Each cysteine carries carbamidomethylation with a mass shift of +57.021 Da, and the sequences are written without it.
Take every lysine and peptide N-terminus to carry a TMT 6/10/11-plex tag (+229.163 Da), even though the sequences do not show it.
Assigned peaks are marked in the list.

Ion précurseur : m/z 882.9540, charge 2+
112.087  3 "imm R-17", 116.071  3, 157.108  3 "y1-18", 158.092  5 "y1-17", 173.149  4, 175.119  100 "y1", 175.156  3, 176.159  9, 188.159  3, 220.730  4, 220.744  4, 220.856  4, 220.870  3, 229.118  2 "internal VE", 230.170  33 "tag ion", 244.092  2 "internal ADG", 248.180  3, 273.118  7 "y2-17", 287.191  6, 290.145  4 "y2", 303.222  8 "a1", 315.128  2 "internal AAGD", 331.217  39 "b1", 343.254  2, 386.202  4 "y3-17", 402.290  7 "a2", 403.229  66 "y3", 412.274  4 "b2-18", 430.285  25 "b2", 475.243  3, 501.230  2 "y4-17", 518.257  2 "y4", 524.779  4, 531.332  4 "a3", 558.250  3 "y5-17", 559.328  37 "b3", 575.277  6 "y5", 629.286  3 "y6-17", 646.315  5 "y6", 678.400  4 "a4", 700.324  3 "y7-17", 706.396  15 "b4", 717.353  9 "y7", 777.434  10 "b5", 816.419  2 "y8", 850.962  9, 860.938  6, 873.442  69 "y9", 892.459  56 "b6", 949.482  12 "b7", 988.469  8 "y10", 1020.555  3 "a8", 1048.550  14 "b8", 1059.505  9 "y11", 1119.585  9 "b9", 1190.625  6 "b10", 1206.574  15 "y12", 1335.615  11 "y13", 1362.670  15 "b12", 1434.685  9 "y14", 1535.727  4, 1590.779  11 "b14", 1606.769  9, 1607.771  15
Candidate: TVEFADGVAAGDLDR [0.99]
Chemical formula: C73[13C]4H122N19[15N]O27 | Precursor error: +2.4 ppm | Share of listed intensity explained: 87% | Backbone bonds with an ion: 14 of 14 | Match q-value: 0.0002 | Taxon: Oceanidesulfovibrio marinus | Neutral mass: 1763.893 Da | Residues whose order the peaks leave open: none

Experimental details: The sample under study is from Oceanidesulfovibrio marinus. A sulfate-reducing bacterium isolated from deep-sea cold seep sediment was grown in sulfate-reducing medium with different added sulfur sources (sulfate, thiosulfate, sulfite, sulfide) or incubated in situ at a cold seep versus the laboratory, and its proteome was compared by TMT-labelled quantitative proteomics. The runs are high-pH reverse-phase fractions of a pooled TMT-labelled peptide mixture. The digest was prepared with trypsin. Mass spectrometer Q Exactive Plus, fragmentation HCD.